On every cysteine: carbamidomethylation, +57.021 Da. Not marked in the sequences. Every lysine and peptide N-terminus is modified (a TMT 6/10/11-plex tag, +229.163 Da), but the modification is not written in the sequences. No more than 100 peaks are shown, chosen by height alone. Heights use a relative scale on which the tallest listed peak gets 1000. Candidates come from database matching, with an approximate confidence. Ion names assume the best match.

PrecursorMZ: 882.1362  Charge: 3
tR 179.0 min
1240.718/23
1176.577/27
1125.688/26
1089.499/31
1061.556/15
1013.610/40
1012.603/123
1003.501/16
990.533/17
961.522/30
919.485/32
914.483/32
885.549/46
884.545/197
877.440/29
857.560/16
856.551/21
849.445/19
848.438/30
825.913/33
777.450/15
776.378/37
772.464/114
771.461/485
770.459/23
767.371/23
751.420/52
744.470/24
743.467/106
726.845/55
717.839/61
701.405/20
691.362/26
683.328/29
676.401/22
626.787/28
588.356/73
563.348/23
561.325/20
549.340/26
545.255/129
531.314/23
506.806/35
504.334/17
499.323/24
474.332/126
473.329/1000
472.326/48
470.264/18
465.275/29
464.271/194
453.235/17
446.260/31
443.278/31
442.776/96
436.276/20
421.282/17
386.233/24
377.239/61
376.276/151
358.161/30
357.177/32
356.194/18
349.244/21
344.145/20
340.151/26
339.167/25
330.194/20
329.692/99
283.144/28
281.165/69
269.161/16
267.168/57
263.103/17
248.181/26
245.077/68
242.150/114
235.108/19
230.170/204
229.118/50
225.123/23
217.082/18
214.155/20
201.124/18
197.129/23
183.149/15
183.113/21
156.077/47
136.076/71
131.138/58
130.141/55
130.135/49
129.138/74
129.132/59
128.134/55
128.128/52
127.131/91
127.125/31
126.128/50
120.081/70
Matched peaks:
- 120.08: imm F
- 126.13: tag reporter
- 127.13: tag reporter
- 127.13: tag reporter
- 128.13: tag reporter
- 128.13: tag reporter
- 129.13: tag reporter
- 129.14: tag reporter
- 130.14: tag reporter
- 130.14: tag reporter
- 131.14: tag reporter
- 136.08: imm Y
- 201.12: LD-CO internal
- 214.16: LQ-CO internal
- 217.08: DE-CO internal
- 229.12: LD internal
- 230.17: cleaved tag
- 235.11: DF-CO internal
- 242.15: LQ internal
- 245.08: DE internal
- 263.10: DF internal
- 340.15: LDE-H2O internal
- 344.15: DEV internal
- 349.24: a1
- 357.18: QLD internal
- 358.16: LDE internal
- 376.28: y1
- 377.24: b1
- 421.28: PPIL internal
- 436.28: a2
- 446.26: b2-H2O
- 464.27: b2
- 465.28: b2 isotope
- 470.26: LQLD internal
- 473.33: y2
- 474.33: y2 isotope
- 549.34: PPILQ internal
- 561.33: b3
- 588.36: y3
- 743.47: a5
- 744.47: a5 isotope
- 751.42: y4
- 771.46: b5
- 772.46: b5 isotope
- 856.55: a6
- 857.56: a6 isotope
- 884.55: b6
- 885.55: b6 isotope
- 914.48: y5
- 1012.60: b7
- 1013.61: b7 isotope
- 1061.56: y6
- 1125.69: b8
- 1176.58: y7
- 1240.72: b9
Assignment: FSPPILQLDEVDFYYDPK (confidence 0.99)
Modified residues: only the fixed ones | Share of listed intensity explained: 75% | Cleavages seen: 15 of 17 | Order taken from the database: P4-I5, E10-V11

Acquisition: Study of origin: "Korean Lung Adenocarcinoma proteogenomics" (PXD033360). The material is from Homo sapiens. Experimental condition: material: lung tissue; clinical group: never-smoker lung adenocarcinoma without EGFR or ALK alteration; extract: tryptic peptides, high-pH reversed-phase fraction, global proteome; fraction: 1. Protease for the digest: trypsin. Note that the data were acquired on Q Exactive with HCD fragmentation.